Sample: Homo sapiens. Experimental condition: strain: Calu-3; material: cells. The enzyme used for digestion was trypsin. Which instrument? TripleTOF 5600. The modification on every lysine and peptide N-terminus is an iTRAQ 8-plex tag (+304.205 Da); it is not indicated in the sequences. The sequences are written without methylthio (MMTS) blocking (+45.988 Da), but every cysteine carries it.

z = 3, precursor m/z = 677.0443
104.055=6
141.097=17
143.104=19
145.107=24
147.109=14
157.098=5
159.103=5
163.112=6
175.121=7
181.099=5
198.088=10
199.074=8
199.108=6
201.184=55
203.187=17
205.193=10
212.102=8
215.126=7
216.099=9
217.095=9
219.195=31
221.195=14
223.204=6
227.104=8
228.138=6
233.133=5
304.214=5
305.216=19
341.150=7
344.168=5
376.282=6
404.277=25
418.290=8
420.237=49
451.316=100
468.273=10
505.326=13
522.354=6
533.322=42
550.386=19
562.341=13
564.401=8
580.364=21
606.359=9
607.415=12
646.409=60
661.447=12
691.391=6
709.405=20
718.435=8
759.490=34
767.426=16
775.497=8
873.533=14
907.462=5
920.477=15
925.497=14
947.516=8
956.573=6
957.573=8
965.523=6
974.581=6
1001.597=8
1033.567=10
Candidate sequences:
- DLLLNTMSQEEK, probability 99%
Modifications: only the fixed ones; Formula: C73[13C]14H149N21[15N]2O29S; Calculated mass: 2028.1023 Da; Precursor mass error: +4.3 ppm; Explained intensity: 44%; Cleavages seen: 9 of 11; Protein match: DNA-dependent protein kinase catalytic subunit (PRKDC, P78527); Residues: 3814-3825; Protein's organism: Homo sapiens; Order not shown by the fragments: M7-Q9
Peak labels:
m/z 104.055: M immonium
m/z 198.088: int NT-H2O
m/z 216.099: int NT
m/z 420.237: b1
m/z 451.316: y1
m/z 505.326: a2
m/z 533.322: b2
m/z 562.341: y2-H2O
m/z 580.364: y2
m/z 646.409: b3
m/z 691.391: y3-H2O
m/z 709.405: y3
m/z 759.490: b4
m/z 873.533: b5
m/z 907.462: y5-NH3
m/z 956.573: b6-H2O
m/z 957.573: b6-NH3
m/z 974.581: b6